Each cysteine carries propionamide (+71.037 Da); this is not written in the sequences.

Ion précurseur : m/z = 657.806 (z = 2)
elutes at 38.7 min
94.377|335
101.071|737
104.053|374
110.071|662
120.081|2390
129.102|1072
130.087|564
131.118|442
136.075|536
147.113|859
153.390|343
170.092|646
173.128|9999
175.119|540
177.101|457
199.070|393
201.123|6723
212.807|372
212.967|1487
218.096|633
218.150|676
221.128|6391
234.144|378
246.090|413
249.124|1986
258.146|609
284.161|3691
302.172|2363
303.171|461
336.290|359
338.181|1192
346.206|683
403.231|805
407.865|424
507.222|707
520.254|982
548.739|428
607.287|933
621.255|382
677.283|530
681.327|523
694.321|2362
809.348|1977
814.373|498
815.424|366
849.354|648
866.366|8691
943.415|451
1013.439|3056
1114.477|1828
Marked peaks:
mz,ion
147.113,y1 +K
218.150,y2 +A
346.206,y3 +Q
520.254,y4 +C
607.287,y5 +S
694.321,y6 +S
809.348,y7 +D
866.366,y8 +G
1013.439,y9 +F
507.222,y9(2+)
1114.477,y10 +T
201.123,b2 +SL
302.172,b3 +T
129.102,y1-H2O
130.087,y1-NH3
548.739,y10-H2O(2+)
284.161,b3-H2O
173.128,a2
221.128,int. TF-CO
249.124,int. TF
101.071,immonium Q
120.081,immonium F
Sequences that fit:
#1 SLTFGDSSCQAK (99%)
Matched intensity: 79%
Backbone bonds with an ion: 10 of 11

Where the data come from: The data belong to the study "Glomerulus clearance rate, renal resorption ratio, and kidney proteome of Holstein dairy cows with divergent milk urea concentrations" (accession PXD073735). Source species: Bos taurus. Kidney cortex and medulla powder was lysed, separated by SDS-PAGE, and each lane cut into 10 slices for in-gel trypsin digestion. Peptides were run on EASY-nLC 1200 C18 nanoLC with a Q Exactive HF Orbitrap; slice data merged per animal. Sample conditions: strain: German Holstein; material: kidney cortex and medulla; medium: total mixed ration, 15% crude protein. Enzyme: trypsin. MS instrument: Q Exactive HF.